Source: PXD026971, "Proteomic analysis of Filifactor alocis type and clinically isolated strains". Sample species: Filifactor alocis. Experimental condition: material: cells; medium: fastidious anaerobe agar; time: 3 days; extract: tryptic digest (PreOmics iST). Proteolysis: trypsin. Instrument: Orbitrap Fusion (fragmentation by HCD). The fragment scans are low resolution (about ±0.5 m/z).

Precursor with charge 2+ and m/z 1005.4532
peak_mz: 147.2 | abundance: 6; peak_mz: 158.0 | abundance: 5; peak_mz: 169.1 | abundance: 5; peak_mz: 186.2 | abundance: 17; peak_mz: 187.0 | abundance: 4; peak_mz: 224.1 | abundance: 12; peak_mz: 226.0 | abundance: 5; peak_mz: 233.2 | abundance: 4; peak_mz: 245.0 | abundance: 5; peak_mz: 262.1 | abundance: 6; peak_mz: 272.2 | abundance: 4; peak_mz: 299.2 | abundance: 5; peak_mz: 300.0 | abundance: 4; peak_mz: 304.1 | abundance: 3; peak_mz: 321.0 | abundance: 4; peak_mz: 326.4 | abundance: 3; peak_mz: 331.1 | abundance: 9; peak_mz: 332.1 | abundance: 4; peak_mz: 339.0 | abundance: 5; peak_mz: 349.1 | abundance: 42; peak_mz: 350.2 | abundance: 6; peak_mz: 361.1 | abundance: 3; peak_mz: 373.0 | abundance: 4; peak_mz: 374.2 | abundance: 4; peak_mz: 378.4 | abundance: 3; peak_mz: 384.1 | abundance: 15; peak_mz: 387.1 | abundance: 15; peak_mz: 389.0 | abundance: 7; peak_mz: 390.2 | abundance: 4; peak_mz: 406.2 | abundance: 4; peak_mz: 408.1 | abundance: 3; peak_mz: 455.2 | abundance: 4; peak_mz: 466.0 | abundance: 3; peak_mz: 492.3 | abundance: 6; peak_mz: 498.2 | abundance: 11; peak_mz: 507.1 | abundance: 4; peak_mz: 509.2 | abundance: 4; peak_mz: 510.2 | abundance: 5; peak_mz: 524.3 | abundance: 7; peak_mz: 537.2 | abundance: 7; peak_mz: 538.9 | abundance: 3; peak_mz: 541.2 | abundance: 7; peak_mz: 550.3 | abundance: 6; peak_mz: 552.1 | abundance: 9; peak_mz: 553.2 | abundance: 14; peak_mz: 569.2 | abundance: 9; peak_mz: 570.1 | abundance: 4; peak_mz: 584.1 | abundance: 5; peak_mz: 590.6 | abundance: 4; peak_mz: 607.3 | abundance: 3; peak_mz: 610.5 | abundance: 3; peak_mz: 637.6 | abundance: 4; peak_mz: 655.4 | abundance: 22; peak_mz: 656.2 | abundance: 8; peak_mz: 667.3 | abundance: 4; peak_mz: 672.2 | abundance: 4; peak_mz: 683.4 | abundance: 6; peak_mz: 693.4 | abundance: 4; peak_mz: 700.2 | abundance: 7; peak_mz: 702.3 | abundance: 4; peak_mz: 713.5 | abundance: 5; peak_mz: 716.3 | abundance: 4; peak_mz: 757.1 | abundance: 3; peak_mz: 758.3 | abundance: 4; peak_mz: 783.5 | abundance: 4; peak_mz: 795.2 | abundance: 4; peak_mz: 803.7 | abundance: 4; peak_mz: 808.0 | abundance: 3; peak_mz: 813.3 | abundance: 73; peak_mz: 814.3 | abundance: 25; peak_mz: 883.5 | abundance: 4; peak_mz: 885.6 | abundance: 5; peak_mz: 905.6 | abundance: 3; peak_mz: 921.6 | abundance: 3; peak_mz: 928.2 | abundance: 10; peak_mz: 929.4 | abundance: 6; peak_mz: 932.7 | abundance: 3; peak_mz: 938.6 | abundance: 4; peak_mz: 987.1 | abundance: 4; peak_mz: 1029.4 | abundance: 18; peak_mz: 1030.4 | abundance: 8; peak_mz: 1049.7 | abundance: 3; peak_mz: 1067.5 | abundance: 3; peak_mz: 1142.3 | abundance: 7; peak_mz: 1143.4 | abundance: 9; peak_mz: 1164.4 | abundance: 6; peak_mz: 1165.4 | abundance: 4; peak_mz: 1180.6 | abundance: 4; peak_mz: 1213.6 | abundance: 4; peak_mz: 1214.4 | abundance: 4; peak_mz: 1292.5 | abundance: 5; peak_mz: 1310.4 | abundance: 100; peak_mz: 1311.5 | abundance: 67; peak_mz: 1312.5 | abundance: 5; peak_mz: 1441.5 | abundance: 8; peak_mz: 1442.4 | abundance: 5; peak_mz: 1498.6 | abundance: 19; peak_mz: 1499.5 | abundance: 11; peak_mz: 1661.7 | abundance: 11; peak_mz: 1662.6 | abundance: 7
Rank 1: NAYYGMPALTDPYYQDK (prob. 99%)
Modified residues: none
Error: +2.1 ppm
Explained intensity: 62%
Protein: Uncharacterized protein (HMPREF0389_01034, D6GQQ9)
Protein's organism: Filifactor alocis
Identified fragments: 1310.4 -> y11, 813.3 -> y6, 1311.5 -> y11 13C, 349.1 -> b3, 814.3 -> y6 13C, 1498.6 -> y13, 1029.4 -> y8, 186.2 -> b2, 553.2 -> y4, 1499.5 -> y13 13C, 1661.7 -> y14, 928.2 -> y7, 569.2 -> b5, 552.1 -> b5-17, 331.1 -> b3-18, 1441.5 -> y12, 1030.4 -> y8 13C, 541.2 -> a5, 1662.6 -> y14 13C, 700.2 -> b6, 929.4 -> y7 13C, 262.1 -> y2, 350.2 -> b3 13C, 147.2 -> y1, 1442.4 -> y12 13C, 158.0 -> a2, 169.1 -> b2-17, 245.0 -> y2-17, 1292.5 -> y11-18, 390.2 -> y3, 1213.6 -> y10, 672.2 -> a6, 570.1 -> b5 13C, 373.0 -> y3-17, 716.3 -> y5, 607.3 -> y10^2